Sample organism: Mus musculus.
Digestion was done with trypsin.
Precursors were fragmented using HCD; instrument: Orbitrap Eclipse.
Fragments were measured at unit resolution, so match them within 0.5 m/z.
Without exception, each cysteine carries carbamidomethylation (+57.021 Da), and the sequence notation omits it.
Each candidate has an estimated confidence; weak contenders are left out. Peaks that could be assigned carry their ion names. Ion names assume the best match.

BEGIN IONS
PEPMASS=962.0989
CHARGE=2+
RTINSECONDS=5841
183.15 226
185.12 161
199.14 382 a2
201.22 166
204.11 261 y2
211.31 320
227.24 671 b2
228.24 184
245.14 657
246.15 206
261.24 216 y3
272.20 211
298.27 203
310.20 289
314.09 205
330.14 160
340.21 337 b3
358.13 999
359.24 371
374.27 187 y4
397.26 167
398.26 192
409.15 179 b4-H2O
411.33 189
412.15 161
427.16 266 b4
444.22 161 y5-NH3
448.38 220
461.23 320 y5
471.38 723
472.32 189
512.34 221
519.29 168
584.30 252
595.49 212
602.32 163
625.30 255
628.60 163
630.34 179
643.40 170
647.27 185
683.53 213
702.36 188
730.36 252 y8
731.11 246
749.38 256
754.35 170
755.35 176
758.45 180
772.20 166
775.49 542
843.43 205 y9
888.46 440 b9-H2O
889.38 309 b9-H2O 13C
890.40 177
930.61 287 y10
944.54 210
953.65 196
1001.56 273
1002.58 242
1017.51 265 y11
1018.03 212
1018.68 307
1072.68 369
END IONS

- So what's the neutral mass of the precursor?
  Neutral mass: 1922.183 Da; formula: (m/z − 1.00728) × 2.

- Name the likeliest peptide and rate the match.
  ILLSPLVVASSLGLVSLGGK - 0.99

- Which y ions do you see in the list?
  y2, y3, y4, y5, y8, y9, y10 and y11.

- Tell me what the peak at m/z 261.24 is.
  m/z 261.24 is identified as y3, representing the last 3 residues (GGK), charge 1+.